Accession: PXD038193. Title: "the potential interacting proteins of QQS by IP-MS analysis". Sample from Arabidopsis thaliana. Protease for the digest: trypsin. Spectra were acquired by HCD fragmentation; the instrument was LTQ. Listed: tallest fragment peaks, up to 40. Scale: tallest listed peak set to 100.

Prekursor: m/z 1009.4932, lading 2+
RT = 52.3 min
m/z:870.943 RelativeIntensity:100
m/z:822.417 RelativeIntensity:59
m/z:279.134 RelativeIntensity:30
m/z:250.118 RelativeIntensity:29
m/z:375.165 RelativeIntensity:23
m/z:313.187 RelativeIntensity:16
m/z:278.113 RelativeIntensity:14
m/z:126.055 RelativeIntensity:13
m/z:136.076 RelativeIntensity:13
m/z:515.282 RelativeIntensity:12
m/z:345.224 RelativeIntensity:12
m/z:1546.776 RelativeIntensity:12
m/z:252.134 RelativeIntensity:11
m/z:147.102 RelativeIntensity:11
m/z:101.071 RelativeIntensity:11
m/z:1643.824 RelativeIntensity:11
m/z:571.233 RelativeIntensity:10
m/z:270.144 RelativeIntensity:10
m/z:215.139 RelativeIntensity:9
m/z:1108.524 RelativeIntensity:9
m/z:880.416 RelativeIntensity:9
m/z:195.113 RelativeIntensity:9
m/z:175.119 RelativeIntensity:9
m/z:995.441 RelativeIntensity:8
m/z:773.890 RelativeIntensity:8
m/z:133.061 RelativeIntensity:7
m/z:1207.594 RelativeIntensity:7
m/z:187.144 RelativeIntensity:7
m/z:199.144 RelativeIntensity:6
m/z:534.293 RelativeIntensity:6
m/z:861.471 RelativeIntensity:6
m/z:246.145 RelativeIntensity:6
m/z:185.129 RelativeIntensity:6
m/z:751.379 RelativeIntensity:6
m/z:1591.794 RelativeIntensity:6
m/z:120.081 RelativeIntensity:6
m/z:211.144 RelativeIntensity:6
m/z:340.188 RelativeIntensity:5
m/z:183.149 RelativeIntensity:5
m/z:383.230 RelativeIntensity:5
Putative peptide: NYPPPLEVIDEYGADAVR, 99%
Elemental formula: C91H136N22O30
Share of listed intensity explained: 65%
Cleavages seen: 10 of 17
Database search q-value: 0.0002
Order taken from the database: N1-Y2, P5-E7, Y12-D15, A16-V17
Ion assignments: 136.08 imm Y | 175.12 y1 | 183.15 internal PL-CO | 195.11 internal PP | 211.14 internal PL | 250.12 a2 | 278.11 b2 | 340.19 internal PLE | 345.22 y3 | 375.17 b3 | 534.29 internal PPPLE | 751.38 y7 | 773.89 y14++ | 822.42 y15++ | 870.94 y16++ | 880.42 y8 | 995.44 y9 | 1108.52 y10 | 1207.59 y11 | 1546.78 y14 | 1643.82 y15